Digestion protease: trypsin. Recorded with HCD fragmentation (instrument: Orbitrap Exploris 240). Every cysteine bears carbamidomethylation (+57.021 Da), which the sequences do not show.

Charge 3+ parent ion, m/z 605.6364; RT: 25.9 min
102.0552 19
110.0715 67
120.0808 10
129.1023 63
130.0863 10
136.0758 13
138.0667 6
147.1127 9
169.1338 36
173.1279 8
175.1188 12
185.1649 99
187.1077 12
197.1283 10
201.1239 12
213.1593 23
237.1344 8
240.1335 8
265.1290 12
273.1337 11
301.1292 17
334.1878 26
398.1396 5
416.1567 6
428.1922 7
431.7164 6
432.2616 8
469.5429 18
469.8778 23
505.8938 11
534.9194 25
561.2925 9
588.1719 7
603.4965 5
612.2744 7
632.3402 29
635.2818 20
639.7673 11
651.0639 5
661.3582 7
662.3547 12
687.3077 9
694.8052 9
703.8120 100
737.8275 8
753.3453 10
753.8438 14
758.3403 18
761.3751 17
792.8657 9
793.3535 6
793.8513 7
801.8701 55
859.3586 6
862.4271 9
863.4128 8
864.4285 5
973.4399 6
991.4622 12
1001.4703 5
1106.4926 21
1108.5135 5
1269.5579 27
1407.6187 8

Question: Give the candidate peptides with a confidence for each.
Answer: LVPVHYDETEAEREK
Confidence in the match: 99%
Not ruled out: none

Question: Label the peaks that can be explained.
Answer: {"147.11": "y1", "561.29": "y4", "632.34": "y5", "761.38": "y6", "862.43": "y7", "431.72": "y7++", "991.46": "y8", "1106.49": "y9", "1269.56": "y10", "635.28": "y10++", "703.81": "y11++", "753.35": "y12++", "801.87": "y13++", "534.92": "y13+++", "213.16": "b2", "129.10": "y1-H2O", "130.09": "y1-NH3", "694.81": "y11-H2O++", "792.87": "y13-H2O++", "793.35": "y13-NH3++", "185.16": "a2", "169.13": "int(VP-CO)", "197.13": "int(VP)", "237.13": "int(VH)", "273.13": "int(HY-CO)", "301.13": "int(HY)", "334.19": "int(PVH)", "416.16": "int(HYD)", "612.27": "int(PVHYD)", "102.06": "E immonium", "110.07": "H immonium", "136.08": "Y immonium", "753.84": "y12++ isotope", "793.85": "y13-NH3++ isotope"}